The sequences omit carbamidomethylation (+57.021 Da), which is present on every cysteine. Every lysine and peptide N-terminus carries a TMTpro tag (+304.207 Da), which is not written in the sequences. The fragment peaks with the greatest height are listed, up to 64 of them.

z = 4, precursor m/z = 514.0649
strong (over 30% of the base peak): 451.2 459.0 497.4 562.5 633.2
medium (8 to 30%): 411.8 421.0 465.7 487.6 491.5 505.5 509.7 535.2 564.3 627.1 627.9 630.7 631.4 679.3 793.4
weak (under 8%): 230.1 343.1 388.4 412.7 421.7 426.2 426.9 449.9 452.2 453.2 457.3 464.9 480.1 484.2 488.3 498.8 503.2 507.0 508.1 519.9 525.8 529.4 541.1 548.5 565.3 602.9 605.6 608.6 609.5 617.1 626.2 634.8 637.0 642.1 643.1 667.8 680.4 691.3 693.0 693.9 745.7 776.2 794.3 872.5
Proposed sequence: KSWLHNDLK
Probability correct: 98%
Other possibilities: -
Modifications: only the fixed ones; Chemical formula: C76[13C]21H156N18[15N]6O23; Calculated monoisotopic mass: 2052.2302 Da; Matched intensity: 54%; Backbone bonds with an ion: 5 of 8; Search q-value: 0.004; Protein match: NADH-ubiquinone oxidoreductase 75 kDa subunit, mitochondrial (NDUFS1, P28331); Taxon: Homo sapiens; Stretches of unproven order: K1-L4
Assigned peaks:
421.0: b5+++
451.2: y1
452.2: y1 isotope
459.0: b6+++
465.7: y5++
497.4: b7+++
509.7: parent-H2O++++
535.2: b8+++
562.5: b4++
564.3: y2
565.3: y2 isotope
630.7: b5++
679.3: y3
680.4: y3 isotope
793.4: y4
794.3: y4 isotope

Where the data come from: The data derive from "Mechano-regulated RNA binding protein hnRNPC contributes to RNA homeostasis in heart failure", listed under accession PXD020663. organism=Homo sapiens. Proteolysis was carried out with trypsin. The mass spectrometer used was Orbitrap Fusion Lumos, with CID as the fragmentation method. MS2 resolution: low (0.5 m/z tolerance).